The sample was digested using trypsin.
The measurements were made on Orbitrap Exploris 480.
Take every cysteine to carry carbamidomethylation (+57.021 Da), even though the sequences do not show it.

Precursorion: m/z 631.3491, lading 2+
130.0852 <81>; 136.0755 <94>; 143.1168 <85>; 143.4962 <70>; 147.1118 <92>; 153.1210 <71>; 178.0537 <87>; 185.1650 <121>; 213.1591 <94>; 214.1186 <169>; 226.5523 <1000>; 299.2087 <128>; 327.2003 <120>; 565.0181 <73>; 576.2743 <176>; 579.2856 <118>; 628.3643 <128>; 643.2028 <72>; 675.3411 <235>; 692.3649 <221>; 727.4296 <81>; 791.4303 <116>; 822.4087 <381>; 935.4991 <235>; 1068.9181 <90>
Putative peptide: VGGLLFVGNTER (very likely)
Modifications: none
Elemental formula: C56H92N16O17
Calculated monoisotopic mass: 1260.6826 Da
Mass error: +0.8 ppm
Intensity explained: 35%
Cleavages seen: 5 of 11
Residues whose order the peaks leave open: V1-G3, G8-R12
Fragment ions: y5 576.27, y6 675.34, y7 822.41, y8 935.50, b3 214.12, b4 327.20, a4 299.21